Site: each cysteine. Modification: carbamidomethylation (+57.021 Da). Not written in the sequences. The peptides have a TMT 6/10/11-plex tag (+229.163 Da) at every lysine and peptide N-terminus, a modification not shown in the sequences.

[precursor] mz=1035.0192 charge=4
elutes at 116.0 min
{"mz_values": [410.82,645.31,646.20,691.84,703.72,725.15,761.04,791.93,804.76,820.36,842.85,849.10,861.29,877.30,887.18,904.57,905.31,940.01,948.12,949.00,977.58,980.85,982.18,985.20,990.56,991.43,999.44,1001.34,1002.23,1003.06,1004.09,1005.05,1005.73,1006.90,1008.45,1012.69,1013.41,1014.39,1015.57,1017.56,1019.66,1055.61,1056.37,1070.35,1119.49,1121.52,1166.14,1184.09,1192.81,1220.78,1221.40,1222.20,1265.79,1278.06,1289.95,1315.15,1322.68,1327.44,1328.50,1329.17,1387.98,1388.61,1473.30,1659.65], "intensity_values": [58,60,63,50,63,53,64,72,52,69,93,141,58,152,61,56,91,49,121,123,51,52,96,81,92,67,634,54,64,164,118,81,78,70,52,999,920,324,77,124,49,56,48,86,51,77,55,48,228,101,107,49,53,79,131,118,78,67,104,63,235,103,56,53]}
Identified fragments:
- y3++, 410.82
- b4, 645.31
- b10++, 691.84
- y11++, 761.04
- b12++, 791.93
- b13++, 849.10
- b14++, 877.30
- y14++, 905.31
- b16-H2O++, 990.56
- b16++, 999.44
- b7-NH3, 1017.56
- y17++, 1070.35
- y19++, 1192.81
- y7, 1220.78
- y20++, 1221.40
- b21++, 1265.79
- y21++, 1278.06
- y22++, 1328.50
- b24++, 1387.98
ID: RGSDELFSTCVTNGPFIMSSNSASAANGNDSKK
Probability: 99%
Elemental formula: C165[13C]12H285N46[15N]3O60S2
Monoisotopic mass: 4136.0511 Da
Mass error: -0.8 ppm
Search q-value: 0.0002
Protein match: Polypyrimidine tract-binding protein 1 (PTBP1, P26599)
Residues whose order the peaks leave open: R1-D4, E5-C10, P15-F16, I17-S19, S20-N21, A23-S24, N27-D30, S31-K33

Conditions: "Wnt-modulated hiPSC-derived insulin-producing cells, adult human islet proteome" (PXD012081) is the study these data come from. The sample was obtained from Homo sapiens. Recorded for this sample: run type: fraction series; material: hiPSC-derived pancreatic endocrine cells and adult pancreatic islets (mixed in TMT pool); extract: basic pH reversed-phase peptide fraction. The enzyme used for digestion was trypsin. Acquisition details: instrument Orbitrap Fusion, fragmentation CID. Fragment tolerance: 0.5 m/z.